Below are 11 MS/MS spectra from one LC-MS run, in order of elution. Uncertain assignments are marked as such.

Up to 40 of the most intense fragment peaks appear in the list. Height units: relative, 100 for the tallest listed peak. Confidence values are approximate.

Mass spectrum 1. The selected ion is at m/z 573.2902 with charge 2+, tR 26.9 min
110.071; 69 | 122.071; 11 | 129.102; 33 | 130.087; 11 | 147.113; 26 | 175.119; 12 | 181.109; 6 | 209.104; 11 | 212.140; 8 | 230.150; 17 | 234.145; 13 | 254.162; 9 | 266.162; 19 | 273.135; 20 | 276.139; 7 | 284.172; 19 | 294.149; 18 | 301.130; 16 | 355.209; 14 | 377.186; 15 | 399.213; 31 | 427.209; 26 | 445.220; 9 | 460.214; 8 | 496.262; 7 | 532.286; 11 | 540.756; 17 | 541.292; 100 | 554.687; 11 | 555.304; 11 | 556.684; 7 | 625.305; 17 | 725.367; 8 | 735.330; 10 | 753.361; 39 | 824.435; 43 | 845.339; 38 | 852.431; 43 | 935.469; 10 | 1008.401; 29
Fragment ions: 129.10 y1-H2O | 130.09 y1-NH3 | 147.11 y1 | 230.15 y2-CH4SO | 254.16 b2 | 276.14 y2-H2O | 294.15 y2 | 377.19 b6²⁺ | 496.26 b4 | 541.29 precursor-CH4SO²⁺ | 625.31 b5 | 725.37 a6 | 753.36 b6 | 824.44 a7 | 852.43 b7 | 935.47 b8-CH4SO
Best candidate: RPNQEQVM(+15.99)K (confidence 0.99)
Mods: oxidation on M8; Source protein: Peptidyl-prolyl cis-trans isomerase (GQ588_03165, A0A857DGW0); Residues: 147-155; Measured neutral mass: 1144.566 Da; Residues whose order the peaks leave open: R1-P2, N3-Q4

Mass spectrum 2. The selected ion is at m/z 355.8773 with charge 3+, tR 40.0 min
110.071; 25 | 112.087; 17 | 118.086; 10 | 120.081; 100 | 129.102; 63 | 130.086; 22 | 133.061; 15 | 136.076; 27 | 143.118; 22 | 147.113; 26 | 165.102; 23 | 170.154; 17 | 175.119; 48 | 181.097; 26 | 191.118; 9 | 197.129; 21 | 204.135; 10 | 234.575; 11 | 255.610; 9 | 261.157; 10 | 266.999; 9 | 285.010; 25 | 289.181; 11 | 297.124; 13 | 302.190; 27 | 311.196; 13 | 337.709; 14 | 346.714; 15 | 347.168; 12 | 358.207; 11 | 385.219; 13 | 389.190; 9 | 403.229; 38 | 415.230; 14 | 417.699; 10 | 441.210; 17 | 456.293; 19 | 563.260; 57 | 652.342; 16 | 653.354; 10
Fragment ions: 110.07 H immonium | 112.09 R-NH3 immonium | 133.06 y1 | 302.19 b5-H2O²⁺ | 311.20 b5²⁺ | 337.71 b6-H2O²⁺ | 346.71 b6²⁺
Best candidate: RIIHTALQN (confidence 0.40)
Measured neutral mass: 1064.610 Da

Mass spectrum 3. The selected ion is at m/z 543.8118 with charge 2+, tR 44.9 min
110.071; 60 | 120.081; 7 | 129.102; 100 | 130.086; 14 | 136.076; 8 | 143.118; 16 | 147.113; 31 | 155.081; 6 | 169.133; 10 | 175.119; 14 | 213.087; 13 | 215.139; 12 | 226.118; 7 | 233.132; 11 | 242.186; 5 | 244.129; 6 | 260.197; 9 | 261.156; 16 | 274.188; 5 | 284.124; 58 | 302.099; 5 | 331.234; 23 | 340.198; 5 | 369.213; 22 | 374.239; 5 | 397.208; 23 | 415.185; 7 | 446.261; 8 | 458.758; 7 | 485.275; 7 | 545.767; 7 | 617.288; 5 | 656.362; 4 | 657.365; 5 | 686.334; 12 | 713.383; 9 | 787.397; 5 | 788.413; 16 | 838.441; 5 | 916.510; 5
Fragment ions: 129.10 y1-H2O | 130.09 y1-NH3 | 143.12 a2 | 147.11 y1 | 244.13 y2-NH3 | 261.16 y2 | 302.10 DDA internal | 374.24 y3 | 397.21 b4-NH3 | 415.19 DDAL internal | 458.76 y8²⁺ | 656.36 y6-NH3 | 713.38 b7 | 788.41 y7 | 916.51 y8
Best candidate: GLKDDALINK (confidence 0.99)
Mods: none; Source protein: Nicotinate-nucleotide--dimethylbenzimidazole phosphoribosyltransferase (cobT, A0A857DIK5); Residues: 225-234; Measured neutral mass: 1085.609 Da; Residues whose order the peaks leave open: G1-L2, D4-L7

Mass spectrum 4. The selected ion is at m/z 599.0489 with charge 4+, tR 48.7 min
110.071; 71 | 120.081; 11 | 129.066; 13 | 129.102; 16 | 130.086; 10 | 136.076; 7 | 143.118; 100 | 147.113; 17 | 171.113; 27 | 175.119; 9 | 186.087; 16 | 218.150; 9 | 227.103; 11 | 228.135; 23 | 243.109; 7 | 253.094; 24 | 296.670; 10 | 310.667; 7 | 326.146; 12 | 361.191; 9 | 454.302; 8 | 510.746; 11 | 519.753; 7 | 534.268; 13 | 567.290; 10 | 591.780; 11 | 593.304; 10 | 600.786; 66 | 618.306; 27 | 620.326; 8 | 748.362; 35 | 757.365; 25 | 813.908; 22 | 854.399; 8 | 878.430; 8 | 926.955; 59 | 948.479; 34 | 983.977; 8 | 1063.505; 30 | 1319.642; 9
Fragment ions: 110.07 H immonium | 129.07 GA internal | 129.10 y1-H2O | 130.09 y1-NH3 | 143.12 a2 | 147.11 y1 | 171.11 b2 | 186.09 AN internal | 218.15 y2 | 227.10 PE internal | 228.14 b3 | 243.11 GAN internal | 534.27 PEIGH internal | 618.31 y17³⁺ | 748.36 y14-H2O²⁺ | 757.37 y14²⁺ | 813.91 y15²⁺ | 878.43 y16²⁺ | 926.96 y17²⁺ | 983.98 y18²⁺ | 1319.64 y12
Best candidate: GLGAGANPEIGHSAAEE(+14.02)SRDEIAK (confidence 0.10) or GLGAGANPEIGHSAAE(+14.02)ESRDEIAK (confidence 0.10) or GLGAGANPEIGHSAAEESRDE(+14.02)IAK (confidence 0.10) or GLGAGANPEIGHSAAEESRD(+14.02)EIAK (confidence 0.05)
Measured neutral mass: 2392.166 Da

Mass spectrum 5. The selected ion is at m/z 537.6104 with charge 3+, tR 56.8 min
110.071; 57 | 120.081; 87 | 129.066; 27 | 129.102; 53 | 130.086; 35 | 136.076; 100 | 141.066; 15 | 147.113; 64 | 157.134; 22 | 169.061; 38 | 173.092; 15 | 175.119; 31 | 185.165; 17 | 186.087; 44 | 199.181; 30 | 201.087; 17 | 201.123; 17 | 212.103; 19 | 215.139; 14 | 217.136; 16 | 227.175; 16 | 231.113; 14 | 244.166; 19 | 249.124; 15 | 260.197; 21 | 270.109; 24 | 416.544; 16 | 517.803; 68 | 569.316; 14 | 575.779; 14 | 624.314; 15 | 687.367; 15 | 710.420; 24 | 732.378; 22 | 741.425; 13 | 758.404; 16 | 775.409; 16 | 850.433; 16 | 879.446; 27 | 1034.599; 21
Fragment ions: 110.07 H immonium | 120.08 F immonium | 129.10 y1-H2O | 130.09 y1-NH3 | 147.11 y1 | 169.06 b2-NH3 | 173.09 EA-CO internal | 186.09 b2 | 199.18 LL-CO internal | 201.09 EA internal | 212.10 PN internal | 227.18 LL internal | 260.20 y2 | 517.80 y9²⁺ | 710.42 y6 | 1034.60 y9
Best candidate: GQEFDPNLHEALLK (confidence 0.90)
Mods: none; Source protein: Protein GrpE (grpE, A0A857DHN0); Residues: 144-157; Measured neutral mass: 1609.809 Da; Residues whose order the peaks leave open: G1-Q2, E3-D5, P6-L8, H9-L12

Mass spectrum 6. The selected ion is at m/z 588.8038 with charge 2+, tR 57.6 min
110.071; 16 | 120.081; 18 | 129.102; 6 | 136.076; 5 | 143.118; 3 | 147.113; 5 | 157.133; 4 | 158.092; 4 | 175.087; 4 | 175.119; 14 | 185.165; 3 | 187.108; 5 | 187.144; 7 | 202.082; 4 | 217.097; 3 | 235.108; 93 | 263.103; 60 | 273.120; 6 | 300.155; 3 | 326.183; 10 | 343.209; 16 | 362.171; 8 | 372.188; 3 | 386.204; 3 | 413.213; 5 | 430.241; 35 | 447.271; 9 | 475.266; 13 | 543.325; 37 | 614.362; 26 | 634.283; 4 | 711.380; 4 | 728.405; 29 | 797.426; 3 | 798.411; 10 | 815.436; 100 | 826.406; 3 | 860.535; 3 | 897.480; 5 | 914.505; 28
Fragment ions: 120.08 F immonium | 158.09 y1-NH3 | 175.12 y1 | 187.11 VS internal | 202.08 SN internal | 235.11 a2 | 263.10 b2 | 273.12 SNA internal | 326.18 y3-NH3 | 343.21 y3 | 362.17 b3 | 372.19 VSNA internal | 386.20 SNAL internal | 413.21 y4-NH3 | 430.24 y4 | 543.33 y5 | 614.36 y6 | 634.28 b6 | 711.38 y7-NH3 | 728.41 y7 | 797.43 y8-H2O | 798.41 y8-NH3 | 815.44 y8 | 897.48 y9-NH3 | 914.51 y9
Best candidate: DFVSNALSPAR (confidence 0.99)
Mods: none; Source protein: Transcription termination/antitermination protein NusA (nusA, A0A857DFZ6); Residues: 281-291; Measured neutral mass: 1175.593 Da; Residues whose order the peaks leave open: D1-F2, P9-A10

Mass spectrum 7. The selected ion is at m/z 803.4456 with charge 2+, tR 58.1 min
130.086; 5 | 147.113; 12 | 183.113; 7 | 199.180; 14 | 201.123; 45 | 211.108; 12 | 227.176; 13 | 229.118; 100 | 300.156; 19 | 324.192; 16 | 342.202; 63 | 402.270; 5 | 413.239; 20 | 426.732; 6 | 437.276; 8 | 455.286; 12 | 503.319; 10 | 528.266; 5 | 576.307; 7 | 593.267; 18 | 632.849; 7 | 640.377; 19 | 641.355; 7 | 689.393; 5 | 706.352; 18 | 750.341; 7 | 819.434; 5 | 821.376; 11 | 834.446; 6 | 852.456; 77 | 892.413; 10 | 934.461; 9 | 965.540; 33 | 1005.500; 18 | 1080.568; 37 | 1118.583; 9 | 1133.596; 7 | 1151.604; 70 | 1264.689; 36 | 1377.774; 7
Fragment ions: none
Best candidate: unassigned
Measured neutral mass: 1604.877 Da

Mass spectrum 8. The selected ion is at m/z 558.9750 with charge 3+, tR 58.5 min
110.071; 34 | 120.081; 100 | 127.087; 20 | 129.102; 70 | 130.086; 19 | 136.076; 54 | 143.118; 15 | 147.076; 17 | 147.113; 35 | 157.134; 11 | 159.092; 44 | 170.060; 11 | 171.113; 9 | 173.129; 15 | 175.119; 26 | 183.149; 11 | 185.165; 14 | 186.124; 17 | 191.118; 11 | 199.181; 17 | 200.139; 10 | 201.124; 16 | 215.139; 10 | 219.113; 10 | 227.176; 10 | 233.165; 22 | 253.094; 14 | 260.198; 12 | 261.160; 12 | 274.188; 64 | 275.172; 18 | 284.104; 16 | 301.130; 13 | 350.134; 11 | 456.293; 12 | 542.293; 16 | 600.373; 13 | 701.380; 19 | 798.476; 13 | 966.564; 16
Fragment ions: 120.08 F immonium | 129.10 y1-H2O | 130.09 y1-NH3 | 136.08 Y immonium | 147.11 y1 | 233.17 a2 | 261.16 b2 | 350.13 ADY internal | 600.37 y5 | 798.48 y7 | 966.56 y9
Best candidate: FLADYVPAPTPIDKK (confidence 0.85)
Mods: none; Source protein: Elongation factor G (GQ588_08695, A0A857DHC2); Residues: 257-271; Measured neutral mass: 1673.903 Da; Residues whose order the peaks leave open: F1-L2, A3-V6, P7-A8, P9-T10, P11-K14

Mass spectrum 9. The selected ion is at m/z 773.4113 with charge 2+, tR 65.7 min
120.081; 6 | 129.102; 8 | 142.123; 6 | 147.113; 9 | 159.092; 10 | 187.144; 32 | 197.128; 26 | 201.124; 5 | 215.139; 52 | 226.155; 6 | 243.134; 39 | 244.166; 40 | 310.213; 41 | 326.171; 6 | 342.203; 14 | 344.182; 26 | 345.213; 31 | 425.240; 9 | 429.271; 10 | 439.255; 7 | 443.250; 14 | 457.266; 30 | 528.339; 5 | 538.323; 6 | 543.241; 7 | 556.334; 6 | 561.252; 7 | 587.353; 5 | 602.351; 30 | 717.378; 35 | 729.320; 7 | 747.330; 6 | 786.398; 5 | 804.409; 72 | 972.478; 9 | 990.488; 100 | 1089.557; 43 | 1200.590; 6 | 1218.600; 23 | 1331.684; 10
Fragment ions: 129.10 y1-H2O | 147.11 y1 | 159.09 W immonium | 187.14 a2 | 197.13 b2-H2O | 201.12 SI internal | 215.14 b2 | 226.16 y2-H2O | 243.13 LE internal | 244.17 y2 | 310.21 b3-H2O | 326.17 TLE-H2O internal | 342.20 LEV internal | 344.18 TLE internal | 345.21 y3 | 429.27 a4 | 439.26 b4-H2O | 443.25 TLEV internal | 457.27 b4 | 528.34 a5 | 538.32 b5-H2O | 556.33 b5 | 602.35 y6 | 717.38 y7 | 786.40 y8-H2O | 804.41 y8 | 972.48 y9-H2O | 990.49 y9 | 1089.56 y10 | 1200.59 y11-H2O | 1218.60 y11 | 1331.68 y12
Best candidate: LTLEVWSN(+0.98)GSITPK (confidence 0.99)
Mods: deamidation on N8; Source protein: DNA-directed RNA polymerase subunit alpha (rpoA, A0A857DEH5); Residues: 194-207; Measured neutral mass: 1544.808 Da; Residues whose order the peaks leave open: L1-T2, G9-I11

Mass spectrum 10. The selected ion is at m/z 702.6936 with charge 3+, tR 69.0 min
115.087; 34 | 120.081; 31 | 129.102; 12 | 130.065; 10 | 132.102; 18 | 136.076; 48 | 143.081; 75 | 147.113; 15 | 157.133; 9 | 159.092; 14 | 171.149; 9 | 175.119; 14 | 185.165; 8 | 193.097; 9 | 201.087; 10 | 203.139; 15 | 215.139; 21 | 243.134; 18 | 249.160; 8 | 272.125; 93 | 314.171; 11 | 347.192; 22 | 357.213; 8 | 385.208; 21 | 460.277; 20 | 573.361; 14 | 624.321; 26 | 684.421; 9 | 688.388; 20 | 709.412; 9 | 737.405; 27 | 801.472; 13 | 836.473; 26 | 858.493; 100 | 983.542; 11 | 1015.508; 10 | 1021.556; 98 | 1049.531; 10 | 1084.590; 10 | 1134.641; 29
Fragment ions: 120.08 F immonium | 132.10 y1 | 136.08 Y immonium | 203.14 y2 | 624.32 b6 | 709.41 a7 | 737.41 b7 | 836.47 b8 | 983.54 b9 | 1084.59 b10
Best candidate: RANPANIVFTYQGDGDLAAI (confidence 0.90)
Mods: none; Source protein: 2-oxoglutarate oxidoreductase (GQ588_09200, A0A857DIN1); Residues: 81-100; Measured neutral mass: 2105.059 Da; Residues whose order the peaks leave open: R1-N6, Y11-A18

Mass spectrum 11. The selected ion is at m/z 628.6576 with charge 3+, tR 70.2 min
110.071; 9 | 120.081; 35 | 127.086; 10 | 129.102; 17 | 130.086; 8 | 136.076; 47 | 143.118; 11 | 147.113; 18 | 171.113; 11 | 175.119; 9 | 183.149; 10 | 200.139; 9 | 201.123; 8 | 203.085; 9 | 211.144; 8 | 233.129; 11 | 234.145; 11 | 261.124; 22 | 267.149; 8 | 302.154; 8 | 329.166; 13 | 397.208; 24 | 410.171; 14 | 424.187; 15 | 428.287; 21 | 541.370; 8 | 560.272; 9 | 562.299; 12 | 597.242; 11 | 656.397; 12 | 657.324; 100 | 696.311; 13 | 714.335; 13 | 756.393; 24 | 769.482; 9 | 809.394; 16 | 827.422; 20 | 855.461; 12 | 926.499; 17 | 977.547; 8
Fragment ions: 129.10 y1-H2O | 130.09 y1-NH3 | 136.08 Y immonium | 143.12 GI-CO internal | 147.11 y1 | 171.11 GI internal | 203.09 MA internal | 233.13 PY-CO internal | 234.15 y2 | 261.12 PY internal | 302.15 GIM internal | 329.17 y5²⁺ | 397.21 y3 | 424.19 PYY internal | 560.27 y4 | 657.32 b6 | 714.34 b7 | 756.39 y6 | 827.42 b8 | 855.46 y7 | 926.50 y8
Best candidate: VSNQLDGIMAVVPYYSK (confidence 0.99)
Mods: none; Source protein: 4-hydroxy-tetrahydrodipicolinate synthase (dapA, A0A857DI01); Residues: 92-108; Measured neutral mass: 1882.951 Da; Residues whose order the peaks leave open: V1-D6

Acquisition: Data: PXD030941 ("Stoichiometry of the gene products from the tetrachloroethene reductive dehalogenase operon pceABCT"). The sample was sourced from Dehalobacter restrictus. Cell-free extracts and soluble and membrane fractions from cultures grown on H2 with tetrachloroethene were analysed by discovery shotgun proteomics. These runs guided peptide selection for a targeted, heavy-peptide quantification. Protease for the digest: trypsin. Fragment spectra were generated by HCD and measured on Orbitrap Exploris 480.